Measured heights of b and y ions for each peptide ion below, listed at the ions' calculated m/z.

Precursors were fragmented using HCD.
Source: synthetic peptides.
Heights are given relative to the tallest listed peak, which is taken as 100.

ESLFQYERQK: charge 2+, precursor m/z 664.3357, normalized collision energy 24
[330.17, 50] b3
[431.27, 50] y3
[499.76, 100] y7++
[556.30, 100] y8++
[599.81, 100] y9++
[723.38, 100] y5
[851.44, 100] y6
[998.51, 50] y7

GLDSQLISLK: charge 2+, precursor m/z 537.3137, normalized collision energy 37
[147.11, 46] y1
[171.11, 76] b2
[260.20, 24] y2
[286.14, 20] b3
[347.23, 100] y3
[373.17, 5] b4
[460.31, 48] y4
[501.23, 2] b5
[573.40, 46] y5
[614.31, 2] b6
[701.46, 15] y6
[788.49, 39] y7
[903.51, 77] y8

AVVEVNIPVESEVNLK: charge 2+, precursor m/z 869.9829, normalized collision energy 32
[147.11, 2] y1
[171.11, 25] b2
[260.20, 2] y2
[270.18, 23] b3
[374.24, 12] y3
[399.22, 36] b4
[473.31, 11] y4
[498.29, 11] b5
[507.78, 3] y9++
[602.35, 4] y5
[612.34, 9] b6
[689.38, 10] y6
[725.42, 10] b7
[818.43, 7] y7
[917.49, 3] y8
[1014.55, 100] y9
[1127.63, 10] y10
[1241.67, 18] y11
[1340.74, 8] y12
[1469.78, 4] y13